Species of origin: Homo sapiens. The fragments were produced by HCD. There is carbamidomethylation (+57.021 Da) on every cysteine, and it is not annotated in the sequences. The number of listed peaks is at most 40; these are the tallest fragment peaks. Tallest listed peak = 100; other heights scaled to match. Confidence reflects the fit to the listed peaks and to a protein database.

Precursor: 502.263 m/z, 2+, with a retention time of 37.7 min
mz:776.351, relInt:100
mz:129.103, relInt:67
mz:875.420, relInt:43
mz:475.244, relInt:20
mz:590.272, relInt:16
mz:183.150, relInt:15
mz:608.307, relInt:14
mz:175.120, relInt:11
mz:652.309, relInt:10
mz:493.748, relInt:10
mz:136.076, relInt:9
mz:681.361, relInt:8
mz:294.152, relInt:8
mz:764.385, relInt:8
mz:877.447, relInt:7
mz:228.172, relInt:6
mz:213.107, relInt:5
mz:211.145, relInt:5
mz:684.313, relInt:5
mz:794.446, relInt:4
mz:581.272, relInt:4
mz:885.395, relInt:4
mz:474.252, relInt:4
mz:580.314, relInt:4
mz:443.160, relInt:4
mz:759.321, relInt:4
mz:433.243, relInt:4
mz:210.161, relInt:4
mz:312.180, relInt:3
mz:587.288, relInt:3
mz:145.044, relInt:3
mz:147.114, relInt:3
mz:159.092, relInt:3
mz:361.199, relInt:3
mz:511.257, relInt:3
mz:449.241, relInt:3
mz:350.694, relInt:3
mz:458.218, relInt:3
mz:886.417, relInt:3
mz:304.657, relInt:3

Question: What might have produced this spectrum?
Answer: KVWDNWR (prob. 0.99)

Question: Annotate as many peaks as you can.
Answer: imm. W 159.092 | y1 175.120 | b2-H2O 210.161 | b2-NH3 211.145 | b2 228.172 | y2 361.199 | y3-NH3 458.218 | y3 475.244 | p-NH3 2+ 493.748 | y4 590.272 | y5-NH3 759.321 | y5 776.351 | y6 875.420

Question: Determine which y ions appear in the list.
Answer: y1, y2, y3, y4, y5 and y6.

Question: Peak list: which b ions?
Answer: b2.

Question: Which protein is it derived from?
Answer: Abasic site processing protein HMCES (HMCES, Q96FZ2), residues 166 to 172.

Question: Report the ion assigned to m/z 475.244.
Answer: m/z 475.244 is due to y3, that is, the last 3 residues (NWR), charge 1+.